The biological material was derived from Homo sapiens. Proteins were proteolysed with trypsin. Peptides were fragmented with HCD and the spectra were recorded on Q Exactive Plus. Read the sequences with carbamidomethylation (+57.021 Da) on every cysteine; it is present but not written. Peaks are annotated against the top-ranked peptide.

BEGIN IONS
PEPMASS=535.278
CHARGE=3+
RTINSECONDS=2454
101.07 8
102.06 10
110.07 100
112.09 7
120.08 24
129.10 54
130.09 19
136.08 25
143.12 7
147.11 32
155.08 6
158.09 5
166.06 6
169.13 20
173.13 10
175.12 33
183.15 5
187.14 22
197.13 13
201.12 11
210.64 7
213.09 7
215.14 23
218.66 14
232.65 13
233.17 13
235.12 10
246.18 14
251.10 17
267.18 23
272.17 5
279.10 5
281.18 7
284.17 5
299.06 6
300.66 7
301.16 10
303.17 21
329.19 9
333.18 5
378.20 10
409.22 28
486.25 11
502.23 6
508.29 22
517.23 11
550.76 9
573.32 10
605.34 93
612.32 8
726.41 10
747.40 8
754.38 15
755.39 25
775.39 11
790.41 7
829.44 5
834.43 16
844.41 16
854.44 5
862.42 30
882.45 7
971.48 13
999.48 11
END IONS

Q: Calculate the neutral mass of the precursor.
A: Mass (neutral) 1602.812 Da, computed as (m/z − 1.00728) × 3.

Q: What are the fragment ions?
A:
m/z 110.07: imm. H
m/z 112.09: imm. R-NH3
m/z 136.08: imm. Y
m/z 155.08: b(2)-H2O
m/z 158.09: y(1)-NH3
m/z 169.13: int PV-CO
m/z 175.12: y(1)
m/z 197.13: int PV
m/z 251.10: int YS
m/z 303.17: y(5)(2+)
m/z 329.19: b(3)
m/z 409.22: y(3)
m/z 508.29: y(4)
m/z 605.34: y(5)
m/z 612.32: b(5)
m/z 747.40: a(6)
m/z 775.39: b(6)
m/z 829.44: y(7)
m/z 834.43: a(7)
m/z 844.41: b(7)-H2O
m/z 862.42: b(7)
m/z 971.48: a(8)
m/z 999.48: b(8)

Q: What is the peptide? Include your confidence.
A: ATRPWYSHPVYAR - very high, 99%

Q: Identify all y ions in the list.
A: y1, y3, y4, y5 and y7.

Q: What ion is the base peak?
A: It is imm. H at m/z 110.07: the immonium ion of histidine.

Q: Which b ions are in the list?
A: b3, b5, b6, b7 and b8.